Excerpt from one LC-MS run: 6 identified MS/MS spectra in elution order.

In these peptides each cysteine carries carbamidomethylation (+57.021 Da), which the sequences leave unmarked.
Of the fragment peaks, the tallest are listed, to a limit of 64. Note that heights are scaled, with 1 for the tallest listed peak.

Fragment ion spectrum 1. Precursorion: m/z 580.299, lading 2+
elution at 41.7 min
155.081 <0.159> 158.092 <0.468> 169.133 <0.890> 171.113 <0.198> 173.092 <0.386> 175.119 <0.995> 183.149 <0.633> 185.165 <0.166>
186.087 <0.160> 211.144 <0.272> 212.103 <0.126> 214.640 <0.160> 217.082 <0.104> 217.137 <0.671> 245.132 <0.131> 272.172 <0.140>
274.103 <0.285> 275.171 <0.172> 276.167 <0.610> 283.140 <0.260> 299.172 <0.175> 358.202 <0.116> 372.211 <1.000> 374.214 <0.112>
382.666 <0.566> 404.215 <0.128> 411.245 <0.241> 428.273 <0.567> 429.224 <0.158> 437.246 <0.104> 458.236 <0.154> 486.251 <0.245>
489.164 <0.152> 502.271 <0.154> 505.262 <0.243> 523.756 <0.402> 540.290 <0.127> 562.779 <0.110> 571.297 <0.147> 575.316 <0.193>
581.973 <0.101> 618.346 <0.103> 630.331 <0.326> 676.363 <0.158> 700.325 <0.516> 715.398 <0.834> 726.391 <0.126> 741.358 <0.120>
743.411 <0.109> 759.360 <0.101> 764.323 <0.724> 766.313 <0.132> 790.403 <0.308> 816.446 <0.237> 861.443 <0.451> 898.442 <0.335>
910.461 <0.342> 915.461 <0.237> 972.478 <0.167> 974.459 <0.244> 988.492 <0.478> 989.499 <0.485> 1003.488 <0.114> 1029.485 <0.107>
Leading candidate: LMGDSVEPRR (99%)
Formula: C47H82N16O16S; Calculated mass: 1158.5815 Da; Protein match: DNA gyrase subunit B (gyrB, Q5LWU8); Location: 781-790
Assignments: y1-NH3 158.092, y1 175.119, a2 217.137, b2 245.132, y6^2+ 372.211, y3-NH3 411.245, y3 428.273, y8^2+ 458.236, y9^2+ 523.756, y4-NH3 540.290, parent-H2O^2+ 571.297, y6-NH3 726.391, y6 743.411, y8-NH3 898.442, y8 915.461, y9-NH3 1029.485
Probably mixed in: ATGDTPLTEGAK, charge 2, m/z 580.79; its peaks: b2 173.092, y3 275.171, y4 404.215, y5 505.262, y6 618.346, y7 715.398, y8 816.446, y10 988.492

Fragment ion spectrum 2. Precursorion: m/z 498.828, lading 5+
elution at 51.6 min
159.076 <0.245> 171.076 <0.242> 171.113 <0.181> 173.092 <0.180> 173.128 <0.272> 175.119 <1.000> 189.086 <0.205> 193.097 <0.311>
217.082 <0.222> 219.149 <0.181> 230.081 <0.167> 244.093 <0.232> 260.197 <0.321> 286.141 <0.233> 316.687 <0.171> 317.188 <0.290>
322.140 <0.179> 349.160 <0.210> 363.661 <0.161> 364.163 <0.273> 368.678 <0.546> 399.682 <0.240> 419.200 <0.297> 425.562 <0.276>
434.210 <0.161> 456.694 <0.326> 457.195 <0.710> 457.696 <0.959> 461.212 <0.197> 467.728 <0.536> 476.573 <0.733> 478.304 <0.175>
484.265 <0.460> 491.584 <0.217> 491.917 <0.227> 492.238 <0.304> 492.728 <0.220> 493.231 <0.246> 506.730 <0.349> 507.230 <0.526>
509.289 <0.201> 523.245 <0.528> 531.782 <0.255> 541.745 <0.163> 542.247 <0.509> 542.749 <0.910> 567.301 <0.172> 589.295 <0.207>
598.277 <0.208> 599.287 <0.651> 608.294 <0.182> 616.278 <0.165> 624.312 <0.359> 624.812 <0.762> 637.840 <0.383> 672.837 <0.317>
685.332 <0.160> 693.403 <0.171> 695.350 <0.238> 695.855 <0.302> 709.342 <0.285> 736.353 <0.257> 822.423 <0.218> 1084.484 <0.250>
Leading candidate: TGYM(ox)TTIHAYTGDQPTHDTAHR (90%)
Formula: C105H156N32O37S; Calculated mass: 2489.1030 Da; Protein match: Glyceraldehyde-3-phosphate dehydrogenase (gap-1, Q5LVK0); Location: 171-192
Assignments: b2 159.076, y1 175.119, b3 322.140, y6^2+ 368.678, y7^2+ 419.200, b8^2+ 461.212, y8^2+ 467.728, y4 484.265, y9-NH3^2+ 523.245, y5 599.287, y6 736.353

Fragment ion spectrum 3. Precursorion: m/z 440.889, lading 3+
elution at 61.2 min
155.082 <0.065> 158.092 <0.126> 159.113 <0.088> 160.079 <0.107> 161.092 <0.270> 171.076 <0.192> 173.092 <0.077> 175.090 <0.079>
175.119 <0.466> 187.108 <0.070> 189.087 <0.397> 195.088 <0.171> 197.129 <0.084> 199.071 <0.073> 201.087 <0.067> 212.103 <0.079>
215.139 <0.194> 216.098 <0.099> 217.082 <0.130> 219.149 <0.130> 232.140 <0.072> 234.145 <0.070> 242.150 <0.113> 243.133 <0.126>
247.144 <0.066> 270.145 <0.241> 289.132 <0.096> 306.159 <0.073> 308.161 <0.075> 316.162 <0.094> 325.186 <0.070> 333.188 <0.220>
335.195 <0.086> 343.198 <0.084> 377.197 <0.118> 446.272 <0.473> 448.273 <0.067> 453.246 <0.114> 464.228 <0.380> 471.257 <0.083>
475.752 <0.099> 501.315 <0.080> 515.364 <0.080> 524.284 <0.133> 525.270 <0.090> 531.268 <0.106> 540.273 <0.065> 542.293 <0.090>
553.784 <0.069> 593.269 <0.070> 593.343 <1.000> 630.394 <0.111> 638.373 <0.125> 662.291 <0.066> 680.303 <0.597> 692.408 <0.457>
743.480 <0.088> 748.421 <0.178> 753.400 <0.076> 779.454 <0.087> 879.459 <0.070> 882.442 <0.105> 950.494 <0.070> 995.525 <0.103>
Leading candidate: QTIQAVSESAMR (99%)
Formula: C53H93N17O20S; Calculated mass: 1319.6503 Da; Protein match: Protein HflK (SPO1329, Q5LTT3); Location: 194-205
Assignments: y1-NH3 158.092, y1 175.119, b2-H2O 212.103, y2-NH3 289.132, y2 306.159, b3-H2O 325.186, b3 343.198, y3 377.197, b4-H2O 453.246, y4 464.228, b4 471.257, b5-H2O 524.284, b5-NH3 525.270, b5 542.293, y5 593.269, y6-H2O 662.291, y6 680.303
Probably mixed in: GAIEAMGDKITSK, charge 3, m/z 440.90; its peaks: y2 234.145, b3 242.150, y3 335.195, y4 448.273, y7 748.421, y8 879.459, y9 950.494

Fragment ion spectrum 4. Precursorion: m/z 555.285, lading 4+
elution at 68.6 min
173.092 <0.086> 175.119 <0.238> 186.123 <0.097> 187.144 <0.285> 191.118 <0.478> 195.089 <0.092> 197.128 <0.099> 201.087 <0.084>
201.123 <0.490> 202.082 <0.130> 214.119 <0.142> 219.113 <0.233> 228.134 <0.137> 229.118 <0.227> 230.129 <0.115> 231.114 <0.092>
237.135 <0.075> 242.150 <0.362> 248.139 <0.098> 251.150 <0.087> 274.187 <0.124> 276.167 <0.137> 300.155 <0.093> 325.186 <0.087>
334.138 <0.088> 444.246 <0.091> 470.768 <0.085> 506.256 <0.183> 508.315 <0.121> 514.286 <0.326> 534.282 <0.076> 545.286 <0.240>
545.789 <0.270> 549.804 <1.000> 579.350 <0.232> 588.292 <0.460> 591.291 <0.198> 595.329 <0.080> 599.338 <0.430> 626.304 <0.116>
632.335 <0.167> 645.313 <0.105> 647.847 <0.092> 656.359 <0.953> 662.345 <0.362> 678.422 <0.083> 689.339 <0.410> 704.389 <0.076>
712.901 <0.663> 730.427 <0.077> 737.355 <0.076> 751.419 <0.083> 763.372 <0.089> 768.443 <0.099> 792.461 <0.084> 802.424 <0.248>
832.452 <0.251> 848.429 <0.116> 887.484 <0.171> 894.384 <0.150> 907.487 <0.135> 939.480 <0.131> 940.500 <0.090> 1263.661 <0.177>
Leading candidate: FAETAQGHIPVQHLTPMGQR (90%)
Formula: C97H152N30O28S; Calculated mass: 2217.1113 Da; Protein match: NLP/P60 family protein (SPO3718, Q5LM46); Location: 105-124
Assignments: y1 175.119, a2 191.118, b2 219.113, int PVQ 325.186, y5 588.292, y11^2+ 632.335, y6 689.339, y7 802.424, y8 939.480, y11 1263.661

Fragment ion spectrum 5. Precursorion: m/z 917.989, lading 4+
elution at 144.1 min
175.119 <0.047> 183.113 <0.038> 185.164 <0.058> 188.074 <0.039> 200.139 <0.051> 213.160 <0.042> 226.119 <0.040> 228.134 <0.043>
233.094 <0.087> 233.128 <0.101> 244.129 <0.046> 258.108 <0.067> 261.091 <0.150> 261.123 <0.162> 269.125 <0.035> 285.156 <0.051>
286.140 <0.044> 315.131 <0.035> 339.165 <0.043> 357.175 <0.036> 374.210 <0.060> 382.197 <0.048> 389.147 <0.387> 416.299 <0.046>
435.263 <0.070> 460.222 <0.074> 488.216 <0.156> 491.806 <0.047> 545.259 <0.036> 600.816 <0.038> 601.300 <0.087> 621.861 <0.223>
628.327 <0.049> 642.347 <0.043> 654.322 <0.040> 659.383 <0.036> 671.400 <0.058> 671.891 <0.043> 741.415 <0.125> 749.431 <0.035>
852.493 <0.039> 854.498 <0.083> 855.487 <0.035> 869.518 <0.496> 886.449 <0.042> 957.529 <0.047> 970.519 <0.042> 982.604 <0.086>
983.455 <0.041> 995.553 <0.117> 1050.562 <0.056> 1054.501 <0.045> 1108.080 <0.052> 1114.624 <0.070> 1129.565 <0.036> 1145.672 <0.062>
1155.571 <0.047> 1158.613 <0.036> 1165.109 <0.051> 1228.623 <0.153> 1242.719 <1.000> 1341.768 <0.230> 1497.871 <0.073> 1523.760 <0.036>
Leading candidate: MEQVLGDIDKVILDGEGSGSQGVVPYLPLNELRK (90%) or MEQVLGDIDKVILDSDGAGSQGVVPYLPLNELRK (5%)
Formula: C161H266N42O53S; Calculated mass: 3667.9131 Da; Protein match: Protein HflK (SPO1329, Q5LTT3); Location: 343-376
Assignments (first sequence): int VL-CO 185.164, y3-NH3^2+ 200.139, int VL 213.160, int QV 228.134, a2 233.094, int PY-CO 233.128, int DK 244.129, int EQ 258.108, b2 261.091, int PY 261.123, int QGV 285.156, int LGD 286.140, int EQV-H2O 339.165, int EQV 357.175, int PYL 374.210, b3 389.147, y3 416.299, y7^2+ 435.263, a4 460.222, b4 488.216, y8^2+ 491.806, b5 601.300, y10^2+ 621.861, y5-NH3 642.347, y5 659.383, y11^2+ 671.400, y13^2+ 749.431, y7-NH3 852.493, y7 869.518, b8 886.449, y18^2+ 957.529, y8 982.604, b9-H2O 983.455, y20^2+ 1050.562, y21^2+ 1108.080, b10 1129.565, y9 1145.672, b23-H2O^2+ 1155.571, b11 1228.623, y10 1242.719, y11 1341.768, y13 1497.871

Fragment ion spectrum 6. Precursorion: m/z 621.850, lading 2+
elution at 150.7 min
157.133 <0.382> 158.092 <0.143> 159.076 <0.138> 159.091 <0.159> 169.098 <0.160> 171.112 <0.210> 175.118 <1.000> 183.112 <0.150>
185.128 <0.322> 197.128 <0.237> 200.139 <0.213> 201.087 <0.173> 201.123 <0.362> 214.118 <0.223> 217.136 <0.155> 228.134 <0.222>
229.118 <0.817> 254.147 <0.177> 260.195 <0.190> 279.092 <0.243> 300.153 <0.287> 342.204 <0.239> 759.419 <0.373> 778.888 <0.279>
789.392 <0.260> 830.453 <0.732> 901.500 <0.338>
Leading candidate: LDLAAGVDVEIK (90%)
Formula: C55H95N13O19; Calculated mass: 1241.6867 Da; Protein match: Small ribosomal subunit protein uS10 (rpsJ, Q5LLU5); Location: 90-101
Assignments: a2 201.123, int AGV 228.134, b2 229.118, y2 260.195, int DLA 300.153, b3 342.204, y7 759.419, y8 830.453, y9 901.500

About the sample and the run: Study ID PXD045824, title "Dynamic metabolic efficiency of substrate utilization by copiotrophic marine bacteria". Organisms in this study: Alteromonas macleodii and Ruegeria pomeroyi DSS-3. Sample details: strain: DSS-3; material: cells; medium: glucose + acetate. Digestion was done with trypsin. The instrument was Orbitrap Fusion.